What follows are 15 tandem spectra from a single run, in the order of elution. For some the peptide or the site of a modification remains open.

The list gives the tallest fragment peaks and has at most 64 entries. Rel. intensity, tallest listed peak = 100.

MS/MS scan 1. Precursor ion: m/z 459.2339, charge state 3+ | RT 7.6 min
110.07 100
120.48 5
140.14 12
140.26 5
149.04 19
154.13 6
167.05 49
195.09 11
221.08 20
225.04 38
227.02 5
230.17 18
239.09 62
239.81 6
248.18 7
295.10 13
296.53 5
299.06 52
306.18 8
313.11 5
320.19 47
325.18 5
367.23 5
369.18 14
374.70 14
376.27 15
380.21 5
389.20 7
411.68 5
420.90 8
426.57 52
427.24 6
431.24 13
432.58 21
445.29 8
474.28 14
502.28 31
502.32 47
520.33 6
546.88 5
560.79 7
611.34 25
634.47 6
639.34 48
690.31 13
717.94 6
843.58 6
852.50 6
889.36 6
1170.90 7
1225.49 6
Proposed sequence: (+229.16)-SNAHHGS(+79.97)K(+229.16) (prob. 0.90)
Peak assignments: {"110.07": "imm. H", "195.09": "int(HG)", "230.17": "cleaved tag", "320.19": "y4-H3PO4(2+)", "369.18": "y4(2+)", "376.27": "y1", "426.57": "p-H3PO4(3+)", "431.24": "b2", "445.29": "y2-H3PO4", "474.28": "a3", "502.28": "b3", "502.32": "y3-H3PO4", "611.34": "a4", "639.34": "b4"}

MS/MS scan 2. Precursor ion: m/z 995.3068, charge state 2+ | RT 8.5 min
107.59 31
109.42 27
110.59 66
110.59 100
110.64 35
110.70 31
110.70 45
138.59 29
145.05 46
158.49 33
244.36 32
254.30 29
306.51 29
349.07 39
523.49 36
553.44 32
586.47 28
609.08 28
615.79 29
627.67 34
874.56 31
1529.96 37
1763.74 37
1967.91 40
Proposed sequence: unknown

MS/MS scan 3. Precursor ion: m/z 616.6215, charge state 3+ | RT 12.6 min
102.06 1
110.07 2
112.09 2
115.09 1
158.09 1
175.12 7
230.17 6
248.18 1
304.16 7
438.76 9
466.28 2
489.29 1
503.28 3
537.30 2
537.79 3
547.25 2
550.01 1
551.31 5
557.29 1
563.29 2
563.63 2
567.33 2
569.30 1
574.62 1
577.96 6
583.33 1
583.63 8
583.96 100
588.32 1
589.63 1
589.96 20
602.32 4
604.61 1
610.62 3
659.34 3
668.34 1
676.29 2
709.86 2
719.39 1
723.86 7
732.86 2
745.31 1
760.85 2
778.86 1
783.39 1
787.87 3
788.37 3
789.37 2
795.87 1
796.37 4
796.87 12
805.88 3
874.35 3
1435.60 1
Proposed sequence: (+229.16)-SSK(+229.16)DES(+79.97)ENEER (prob. 0.85)
Peak assignments: {"102.06": "imm. E", "112.09": "imm. R-NH3", "158.09": "y1-NH3", "175.12": "y1", "230.17": "cleaved tag", "304.16": "y2", "438.76": "b4(2+)", "503.28": "b5(2+)", "537.79": "b6-H3PO4(2+)", "547.25": "y4", "583.96": "p-H3PO4(3+)", "602.32": "b7-H3PO4(2+)", "610.62": "p-H2O(3+)", "659.34": "b8-H3PO4(2+)", "676.29": "y5", "723.86": "b9-H3PO4(2+)", "745.31": "y6-H3PO4", "788.37": "b10-H3PO4(2+)", "874.35": "y7-H3PO4"}

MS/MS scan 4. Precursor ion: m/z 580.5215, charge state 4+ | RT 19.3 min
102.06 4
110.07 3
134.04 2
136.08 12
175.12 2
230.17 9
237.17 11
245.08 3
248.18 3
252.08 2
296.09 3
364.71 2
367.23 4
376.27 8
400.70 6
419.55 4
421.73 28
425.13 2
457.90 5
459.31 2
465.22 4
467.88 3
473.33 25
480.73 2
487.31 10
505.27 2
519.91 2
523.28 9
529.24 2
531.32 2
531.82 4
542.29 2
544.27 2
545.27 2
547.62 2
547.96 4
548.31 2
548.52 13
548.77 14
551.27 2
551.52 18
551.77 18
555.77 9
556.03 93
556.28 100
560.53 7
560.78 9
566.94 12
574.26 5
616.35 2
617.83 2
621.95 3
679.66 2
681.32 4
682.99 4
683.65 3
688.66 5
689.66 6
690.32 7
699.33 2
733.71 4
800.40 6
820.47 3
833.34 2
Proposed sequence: no reliable match

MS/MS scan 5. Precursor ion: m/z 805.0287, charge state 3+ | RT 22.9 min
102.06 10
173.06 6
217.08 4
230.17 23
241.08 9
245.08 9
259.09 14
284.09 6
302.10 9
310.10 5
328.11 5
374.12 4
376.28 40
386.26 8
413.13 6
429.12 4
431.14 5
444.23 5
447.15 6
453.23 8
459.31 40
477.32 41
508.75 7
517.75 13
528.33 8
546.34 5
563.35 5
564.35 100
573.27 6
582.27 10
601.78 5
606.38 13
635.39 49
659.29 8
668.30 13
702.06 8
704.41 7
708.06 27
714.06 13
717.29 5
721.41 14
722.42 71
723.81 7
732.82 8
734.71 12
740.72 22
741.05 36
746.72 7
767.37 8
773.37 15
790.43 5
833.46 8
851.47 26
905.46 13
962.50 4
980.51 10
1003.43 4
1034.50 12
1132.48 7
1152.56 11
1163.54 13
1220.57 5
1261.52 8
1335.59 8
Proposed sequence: none found

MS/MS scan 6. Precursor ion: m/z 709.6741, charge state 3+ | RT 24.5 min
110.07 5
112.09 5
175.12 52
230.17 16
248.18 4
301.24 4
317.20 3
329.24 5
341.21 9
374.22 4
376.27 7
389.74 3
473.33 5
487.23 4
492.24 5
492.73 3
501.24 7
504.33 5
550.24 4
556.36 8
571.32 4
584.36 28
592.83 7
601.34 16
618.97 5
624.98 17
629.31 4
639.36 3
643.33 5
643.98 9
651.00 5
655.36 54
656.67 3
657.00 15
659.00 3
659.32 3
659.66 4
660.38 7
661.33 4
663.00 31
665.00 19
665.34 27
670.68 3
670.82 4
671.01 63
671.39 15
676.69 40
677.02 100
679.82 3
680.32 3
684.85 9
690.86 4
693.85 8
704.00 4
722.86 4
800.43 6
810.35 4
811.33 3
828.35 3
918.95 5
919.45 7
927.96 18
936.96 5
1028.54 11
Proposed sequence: (+229.16)-VGGLDEIDRSDS(+79.97)RQDR (prob. 0.65); or (+229.16)-VGGLDEIDRS(+79.97)DSRQDR (prob. 0.30)
The doubt is over which residue is modified.
Peak assignments for the first candidate: {"112.09": "imm. R-NH3", "175.12": "y1", "230.17": "cleaved tag", "301.24": "a1", "329.24": "b1", "501.24": "y8-H3PO4(2+)", "550.24": "y8(2+)", "556.36": "b4", "592.83": "b9(2+)", "643.33": "y5-H3PO4", "671.39": "b5", "677.02": "p-H3PO4(3+)", "679.82": "y11-H3PO4(2+)", "680.32": "y11-H3PO4(2+) iso1", "684.85": "b11-H2O(2+)", "693.85": "b11(2+)", "704.00": "p-NH3(3+)", "800.43": "b6", "927.96": "b15-H3PO4(2+)", "1028.54": "b8"}

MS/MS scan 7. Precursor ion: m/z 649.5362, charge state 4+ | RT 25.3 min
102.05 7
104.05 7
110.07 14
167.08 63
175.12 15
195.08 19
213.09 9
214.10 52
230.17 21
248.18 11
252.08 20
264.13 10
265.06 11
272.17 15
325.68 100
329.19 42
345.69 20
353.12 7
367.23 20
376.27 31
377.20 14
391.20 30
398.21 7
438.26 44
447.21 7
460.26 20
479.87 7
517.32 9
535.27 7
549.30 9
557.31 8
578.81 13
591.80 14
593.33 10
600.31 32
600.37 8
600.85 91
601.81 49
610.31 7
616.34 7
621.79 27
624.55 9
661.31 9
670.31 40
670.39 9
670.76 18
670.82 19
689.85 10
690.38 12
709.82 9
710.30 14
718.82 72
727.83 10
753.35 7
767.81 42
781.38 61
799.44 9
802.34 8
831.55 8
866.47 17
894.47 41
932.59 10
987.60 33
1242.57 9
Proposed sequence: (+229.16)-HAPDMLPS(+79.97)PPGSNQHSHS(+79.97)PGR (prob. 0.90)
Peak assignments: {"104.05": "imm. M", "110.07": "imm. H", "175.12": "y1", "230.17": "cleaved tag", "325.68": "b4(2+)", "329.19": "y3", "367.23": "b1", "391.20": "b5(2+)", "398.21": "y4-H3PO4", "438.26": "b2", "479.87": "y13(3+)", "535.27": "y5-H3PO4", "621.79": "y12-H3PO4(2+)", "670.31": "y13-H3PO4(2+)", "781.38": "b5", "802.34": "y15-H3PO4(2+)", "866.47": "a6", "894.47": "b6", "1242.57": "y12-H3PO4"}

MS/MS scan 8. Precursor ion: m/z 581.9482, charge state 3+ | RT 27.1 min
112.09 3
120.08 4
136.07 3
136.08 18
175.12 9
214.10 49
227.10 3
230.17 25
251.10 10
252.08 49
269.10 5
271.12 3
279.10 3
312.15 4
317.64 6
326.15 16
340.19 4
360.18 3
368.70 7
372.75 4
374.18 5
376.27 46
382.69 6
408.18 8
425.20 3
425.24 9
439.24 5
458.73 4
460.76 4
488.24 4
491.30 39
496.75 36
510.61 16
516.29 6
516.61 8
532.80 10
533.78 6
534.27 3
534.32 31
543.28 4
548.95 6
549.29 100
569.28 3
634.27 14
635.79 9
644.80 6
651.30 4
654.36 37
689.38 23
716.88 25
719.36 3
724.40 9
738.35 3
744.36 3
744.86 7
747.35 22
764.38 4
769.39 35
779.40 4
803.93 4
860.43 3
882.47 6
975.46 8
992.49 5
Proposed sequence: no peptide assigned

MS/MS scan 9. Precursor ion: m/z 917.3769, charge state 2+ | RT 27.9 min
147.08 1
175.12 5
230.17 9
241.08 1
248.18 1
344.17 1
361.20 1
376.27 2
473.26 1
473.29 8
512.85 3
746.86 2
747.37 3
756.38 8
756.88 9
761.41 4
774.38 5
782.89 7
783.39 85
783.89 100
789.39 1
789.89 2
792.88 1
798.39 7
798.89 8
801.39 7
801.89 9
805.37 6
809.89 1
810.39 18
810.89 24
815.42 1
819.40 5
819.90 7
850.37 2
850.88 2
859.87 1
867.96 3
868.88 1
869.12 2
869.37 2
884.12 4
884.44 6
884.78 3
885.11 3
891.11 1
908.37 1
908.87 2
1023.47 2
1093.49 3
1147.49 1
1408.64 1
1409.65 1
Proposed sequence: not identified

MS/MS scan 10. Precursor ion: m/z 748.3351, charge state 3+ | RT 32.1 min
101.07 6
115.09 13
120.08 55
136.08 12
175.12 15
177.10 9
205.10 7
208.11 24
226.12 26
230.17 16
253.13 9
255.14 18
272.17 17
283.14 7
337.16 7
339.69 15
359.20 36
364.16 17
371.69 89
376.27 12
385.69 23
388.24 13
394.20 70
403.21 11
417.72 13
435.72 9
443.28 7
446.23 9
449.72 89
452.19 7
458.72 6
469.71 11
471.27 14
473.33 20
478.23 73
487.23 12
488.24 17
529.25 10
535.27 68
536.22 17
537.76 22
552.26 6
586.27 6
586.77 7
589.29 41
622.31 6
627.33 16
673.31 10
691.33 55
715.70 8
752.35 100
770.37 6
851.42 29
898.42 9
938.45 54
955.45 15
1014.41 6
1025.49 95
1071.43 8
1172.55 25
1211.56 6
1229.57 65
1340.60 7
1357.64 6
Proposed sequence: (+229.16)-ASM(+15.99)SS(+79.97)PQGFSSVYTESPR (prob. 0.95)
Peak assignments: {"101.07": "imm. Q", "120.08": "imm. F", "136.08": "imm. Y", "175.12": "y1", "177.10": "int(GF-CO)", "205.10": "int(GF)", "226.12": "int(PQ)", "230.17": "cleaved tag", "255.14": "y2-NH3", "272.17": "y2", "283.14": "int(PQG)", "359.20": "y3", "388.24": "b2", "471.27": "b3-CH4SO", "488.24": "y4", "535.27": "b3", "589.29": "y5", "622.31": "b4", "691.33": "b5-H3PO4", "752.35": "y6", "851.42": "y7", "938.45": "y8", "1014.41": "b7", "1025.49": "y9", "1071.43": "b8", "1172.55": "y10", "1211.56": "y11-H2O", "1229.57": "y11", "1340.60": "y12-NH3", "1357.64": "y12"}

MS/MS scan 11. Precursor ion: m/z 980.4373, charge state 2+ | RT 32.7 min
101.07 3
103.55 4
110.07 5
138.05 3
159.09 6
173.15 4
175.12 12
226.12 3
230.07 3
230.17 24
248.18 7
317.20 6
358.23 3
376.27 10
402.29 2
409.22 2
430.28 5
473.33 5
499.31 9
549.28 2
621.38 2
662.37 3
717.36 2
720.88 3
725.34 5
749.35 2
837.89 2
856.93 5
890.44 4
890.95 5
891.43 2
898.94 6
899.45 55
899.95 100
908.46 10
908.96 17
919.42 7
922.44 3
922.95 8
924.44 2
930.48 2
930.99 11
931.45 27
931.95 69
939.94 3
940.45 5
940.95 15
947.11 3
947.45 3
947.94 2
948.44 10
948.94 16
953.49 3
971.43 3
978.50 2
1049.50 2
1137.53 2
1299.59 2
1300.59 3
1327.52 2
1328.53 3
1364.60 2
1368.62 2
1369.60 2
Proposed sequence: (+229.16)-SLS(+79.97)YSSAAAAEM(+15.99)QYR (prob. 0.45); or (+229.16)-SLSYS(+79.97)SAAAAEM(+15.99)QYR (prob. 0.10); or (+229.16)-SLSYSS(+79.97)AAAAEM(+15.99)QYR (prob. 0.10)
The doubt is over which residue is modified.
Peak assignments for the first candidate: {"101.07": "imm. Q", "175.12": "y1", "230.17": "cleaved tag", "317.20": "b1", "402.29": "a2", "430.28": "b2", "499.31": "b3-H3PO4", "549.28": "y4-CH4SO", "662.37": "b4-H3PO4", "749.35": "y6-CH4SO", "891.43": "y8-CH4SO", "931.45": "p-H3PO4(2+)", "948.44": "p-CH4SO(2+)", "948.94": "p-CH4SO(2+) iso1", "971.43": "p-H2O(2+)", "978.50": "b8-H3PO4", "1049.50": "y10-CH4SO", "1299.59": "y12-CH4SO", "1300.59": "y12-CH4SO iso1"}

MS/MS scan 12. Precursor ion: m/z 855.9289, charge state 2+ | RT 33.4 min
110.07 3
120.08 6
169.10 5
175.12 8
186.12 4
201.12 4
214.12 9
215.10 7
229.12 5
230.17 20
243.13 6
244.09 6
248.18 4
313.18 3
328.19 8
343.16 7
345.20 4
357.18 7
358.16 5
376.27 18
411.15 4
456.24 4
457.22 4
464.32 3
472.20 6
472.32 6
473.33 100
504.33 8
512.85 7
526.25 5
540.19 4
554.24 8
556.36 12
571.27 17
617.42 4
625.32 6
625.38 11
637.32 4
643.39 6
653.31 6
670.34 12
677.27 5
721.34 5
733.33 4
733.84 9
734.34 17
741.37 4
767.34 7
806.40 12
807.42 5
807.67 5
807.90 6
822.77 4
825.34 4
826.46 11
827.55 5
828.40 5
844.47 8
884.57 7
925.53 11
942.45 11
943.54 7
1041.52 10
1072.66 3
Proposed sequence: no reliable match

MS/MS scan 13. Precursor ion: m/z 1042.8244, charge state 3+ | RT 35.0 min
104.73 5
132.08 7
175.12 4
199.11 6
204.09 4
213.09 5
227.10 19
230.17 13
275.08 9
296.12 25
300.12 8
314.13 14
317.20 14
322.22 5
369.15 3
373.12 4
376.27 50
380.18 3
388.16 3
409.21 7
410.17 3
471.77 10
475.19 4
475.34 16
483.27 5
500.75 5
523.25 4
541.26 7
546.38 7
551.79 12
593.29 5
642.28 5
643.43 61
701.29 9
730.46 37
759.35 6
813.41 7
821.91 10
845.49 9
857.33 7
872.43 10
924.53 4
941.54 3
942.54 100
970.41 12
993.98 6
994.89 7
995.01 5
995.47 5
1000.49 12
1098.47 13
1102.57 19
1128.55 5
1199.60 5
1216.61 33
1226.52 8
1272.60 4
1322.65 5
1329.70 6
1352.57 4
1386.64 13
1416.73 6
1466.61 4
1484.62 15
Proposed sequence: (+229.16)-SPS(+79.97)M(+15.99)ELQQGSNPESINC(+57.02)PDSPAVK(+229.16) (prob. 0.95); or (+229.16)-S(+79.97)PSM(+15.99)ELQQGSNPESINC(+57.02)PDSPAVK(+229.16) (prob. 0.05)
The doubt is over which residue is modified.
Peak assignments for the first candidate: {"199.11": "int(PE-CO)", "213.09": "int(PD)", "227.10": "int(PE)", "230.17": "cleaved tag", "275.08": "int(NC(+57.02))", "296.12": "int(PES-H2O)", "300.12": "int(PDS)", "314.13": "int(PES)", "317.20": "b1", "322.22": "y4(2+)", "373.12": "int(C(+57.02)PD)", "376.27": "y1", "388.16": "int(INC(+57.02))", "471.77": "y7(2+)", "475.19": "int(SINC(+57.02))", "475.34": "y2", "483.27": "b3-H3PO4", "541.26": "int(PESIN)", "546.38": "y3", "551.79": "y8(2+)", "643.43": "y4", "701.29": "int(PESINC(+57.02))", "730.46": "y5", "759.35": "b5-H3PO4", "813.41": "y13-NH3(2+)", "821.91": "y13(2+)", "845.49": "y6", "857.33": "b5", "872.43": "b6-H3PO4", "924.53": "y7-H2O", "942.54": "y7", "970.41": "b6", "1000.49": "b7-H3PO4", "1098.47": "b7", "1102.57": "y8", "1128.55": "b8-H3PO4", "1199.60": "y9-NH3", "1216.61": "y9", "1226.52": "b8", "1272.60": "b10-H3PO4", "1329.70": "y10", "1352.57": "b10-H2O", "1386.64": "b11-H3PO4", "1416.73": "y11", "1466.61": "b11-H2O", "1484.62": "b11"}

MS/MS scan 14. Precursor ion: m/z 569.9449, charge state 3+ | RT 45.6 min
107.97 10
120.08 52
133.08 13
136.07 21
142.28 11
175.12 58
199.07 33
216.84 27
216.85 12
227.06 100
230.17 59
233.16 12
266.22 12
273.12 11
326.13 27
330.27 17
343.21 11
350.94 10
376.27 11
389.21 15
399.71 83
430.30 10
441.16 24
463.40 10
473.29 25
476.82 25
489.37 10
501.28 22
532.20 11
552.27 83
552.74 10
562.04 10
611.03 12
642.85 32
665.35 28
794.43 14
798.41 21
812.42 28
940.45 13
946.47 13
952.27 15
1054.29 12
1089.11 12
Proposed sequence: (+42.01)-S(+79.97)DVDK(+229.16)FLYVDR (prob. 0.99)
Peak assignments: {"120.08": "imm. F", "136.07": "imm. Y", "175.12": "y1", "227.06": "b2-H3PO4", "230.17": "cleaved tag", "273.12": "y2-NH3", "326.13": "b3-H3PO4", "389.21": "y3", "399.71": "b5-H3PO4(2+)", "441.16": "b4-H3PO4", "473.29": "int(DK(+229.16))", "552.27": "y4", "642.85": "y8(2+)", "665.35": "y5", "798.41": "b5-H3PO4", "812.42": "y6"}

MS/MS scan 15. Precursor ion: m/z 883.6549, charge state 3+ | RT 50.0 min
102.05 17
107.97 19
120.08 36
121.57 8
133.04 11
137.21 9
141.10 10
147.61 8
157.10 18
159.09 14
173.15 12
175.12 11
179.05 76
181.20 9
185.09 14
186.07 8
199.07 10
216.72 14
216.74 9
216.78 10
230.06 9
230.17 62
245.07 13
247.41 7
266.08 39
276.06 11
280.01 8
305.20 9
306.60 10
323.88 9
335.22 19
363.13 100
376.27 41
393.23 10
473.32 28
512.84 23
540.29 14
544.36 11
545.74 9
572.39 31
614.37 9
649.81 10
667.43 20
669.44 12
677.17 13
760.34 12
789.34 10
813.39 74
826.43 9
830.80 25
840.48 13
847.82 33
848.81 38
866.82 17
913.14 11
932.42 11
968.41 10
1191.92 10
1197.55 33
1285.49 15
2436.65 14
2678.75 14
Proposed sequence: (+229.16)-YFGTDAPTDWS(+79.97)DDDM(+15.99)DEPSC(+57.02) (prob. 0.85)
Peak assignments: {"102.05": "imm. E", "120.08": "imm. F", "133.04": "imm. C(cam)", "159.09": "imm. W", "179.05": "y1", "230.17": "cleaved tag", "266.08": "y2", "363.13": "y3", "393.23": "b1", "540.29": "b2", "813.39": "b5", "1197.55": "b9"}

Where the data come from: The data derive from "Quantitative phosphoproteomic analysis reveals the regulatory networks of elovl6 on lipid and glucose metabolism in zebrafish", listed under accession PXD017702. The origin of the sample is Danio rerio. The study asks how loss of the fatty acid elongase elovl6 rewires lipid and glucose metabolism in zebrafish liver. Livers of wild-type and elovl6 knockout fish (three fish pooled per sample, three samples per genotype) were analysed by transcriptomics, TMT proteomics and TMT phosphoproteomics. These runs are high-pH fractions of one TMT-labelled, phosphopeptide-enriched pool holding both genotypes. Experimental condition: material: liver; extract: IMAC phosphopeptide enrichment; tmt mix: wild type and elovl6 knockout livers. Protein digestion was performed with trypsin. MS/MS on Q Exactive Plus, fragmentation by HCD.